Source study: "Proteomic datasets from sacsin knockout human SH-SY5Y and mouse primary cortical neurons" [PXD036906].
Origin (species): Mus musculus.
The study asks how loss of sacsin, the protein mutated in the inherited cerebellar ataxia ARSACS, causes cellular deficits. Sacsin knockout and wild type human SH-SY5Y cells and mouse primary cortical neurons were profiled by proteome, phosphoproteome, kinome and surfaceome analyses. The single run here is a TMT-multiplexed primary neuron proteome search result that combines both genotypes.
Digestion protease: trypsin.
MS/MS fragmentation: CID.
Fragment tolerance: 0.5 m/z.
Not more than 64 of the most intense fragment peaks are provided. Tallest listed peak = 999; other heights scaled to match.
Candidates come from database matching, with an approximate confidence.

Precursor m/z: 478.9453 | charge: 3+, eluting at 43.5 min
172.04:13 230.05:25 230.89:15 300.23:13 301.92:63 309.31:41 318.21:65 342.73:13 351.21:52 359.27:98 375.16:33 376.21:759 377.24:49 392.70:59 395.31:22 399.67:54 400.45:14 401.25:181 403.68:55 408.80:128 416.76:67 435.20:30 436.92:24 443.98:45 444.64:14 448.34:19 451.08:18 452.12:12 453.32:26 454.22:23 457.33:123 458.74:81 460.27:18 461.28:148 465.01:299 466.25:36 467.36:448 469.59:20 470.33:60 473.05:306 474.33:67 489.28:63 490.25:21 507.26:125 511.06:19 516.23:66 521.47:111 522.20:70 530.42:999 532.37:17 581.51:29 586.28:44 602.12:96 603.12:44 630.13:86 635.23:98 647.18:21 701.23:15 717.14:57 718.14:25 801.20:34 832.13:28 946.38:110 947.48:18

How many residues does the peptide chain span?
9 residues long.

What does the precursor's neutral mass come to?
The value is 1433.814 Da, the product of (m/z − 1.00728) and 3.

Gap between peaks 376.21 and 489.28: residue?
The residue matching the gap of 113.07 is leucine or isoleucine (L/I), residue mass 113.08.

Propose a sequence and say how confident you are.
[TMT6plex]-NATSDDILK[TMT6plex]
Est. probability: 99%
Competing matches: none found

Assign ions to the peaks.
y1+	376.21
y2+	489.28
y5++	416.76
b3+	516.23
b7+	946.38
b8++	530.42
b4-NH3+	586.28
b8-H2O++	521.47
y4++ or y1-NH3+	359.27
prec-H2O+++	473.05
y1+ isotope	377.24
y2+ isotope	490.25
b7+ isotope	947.48

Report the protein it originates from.
DnaJ homolog subfamily C member 5 (Dnajc5, Q921J3), residues 25 to 33.

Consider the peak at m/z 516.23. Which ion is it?
Peak m/z 516.23 -> b3+: the first 3 residues (NAT), charge 1+.